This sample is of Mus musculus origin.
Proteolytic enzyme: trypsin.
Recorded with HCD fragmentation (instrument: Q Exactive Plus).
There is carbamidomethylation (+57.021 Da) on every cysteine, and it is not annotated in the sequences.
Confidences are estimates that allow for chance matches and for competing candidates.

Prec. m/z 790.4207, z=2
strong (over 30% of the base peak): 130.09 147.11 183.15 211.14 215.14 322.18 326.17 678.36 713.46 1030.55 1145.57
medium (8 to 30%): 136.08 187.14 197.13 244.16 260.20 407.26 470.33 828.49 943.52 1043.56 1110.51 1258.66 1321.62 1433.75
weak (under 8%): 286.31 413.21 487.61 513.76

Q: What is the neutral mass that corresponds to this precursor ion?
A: By the relation M = (m/z − 1.00728) × 2, M is 1578.827 Da.

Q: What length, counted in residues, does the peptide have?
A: 14 residues in total.

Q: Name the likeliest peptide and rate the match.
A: {"[Gln->pyro-Glu]-QLPIDSDDSRPLLK": "very strong, 99%"}

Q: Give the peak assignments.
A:
y_1-NH3 130.09
y_1 147.11
internal LP-CO 183.15
a_2 197.13
internal LP 211.14
y_2 260.20
b_3 322.18
internal PID 326.17
internal PIDS 413.21
y_4 470.33
y_12++ 678.36
y_6 713.46
y_7 828.49
y_8 943.52
y_9 1030.55
b_10 1110.51
y_10 1145.57
y_11 1258.66

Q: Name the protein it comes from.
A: Glutamate receptor ionotropic, kainate 3 (Grik3, B1AS29), residues 206 to 219.

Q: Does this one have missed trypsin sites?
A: Zero.

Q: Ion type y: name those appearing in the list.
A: y1, y2, y4, y6, y7, y8, y9, y10, y11 and y12.